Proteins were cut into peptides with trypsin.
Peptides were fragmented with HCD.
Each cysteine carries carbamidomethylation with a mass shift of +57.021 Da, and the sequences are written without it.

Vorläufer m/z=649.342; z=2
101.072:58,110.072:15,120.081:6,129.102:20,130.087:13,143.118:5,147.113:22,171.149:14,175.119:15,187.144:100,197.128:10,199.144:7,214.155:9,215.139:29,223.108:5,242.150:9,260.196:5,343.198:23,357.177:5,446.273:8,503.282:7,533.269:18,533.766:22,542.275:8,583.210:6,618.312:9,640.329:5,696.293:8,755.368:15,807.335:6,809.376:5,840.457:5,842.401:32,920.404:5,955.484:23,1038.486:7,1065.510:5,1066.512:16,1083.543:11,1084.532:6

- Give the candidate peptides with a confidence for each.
  TLQLSHDENLK [99%]

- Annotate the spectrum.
  101.072 is imm(Q); 110.072 is imm(H); 129.102 is y1-H2O; 130.087 is y1-NH3; 147.113 is y1; 187.144 is a2; 197.128 is b2-H2O; 214.155 is internal LQ-CO; 215.139 is b2; 242.150 is internal LQ; 260.196 is y2; 343.198 is b3; 357.177 is internal ENL; 503.282 is y4; 533.269 is y9-H2O²⁺; 533.766 is y9-NH3²⁺; 542.275 is y9²⁺; 618.312 is y5; 755.368 is y6; 842.401 is y7; 955.484 is y8; 1038.486 is b9; 1066.512 is y9-NH3; 1083.543 is y9

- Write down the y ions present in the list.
  y1, y2, y4, y5, y6, y7, y8 and y9.

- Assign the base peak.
  The annotation at m/z 187.144 is a2, which stands for the first 2 residues (TL), charge 1+, minus CO.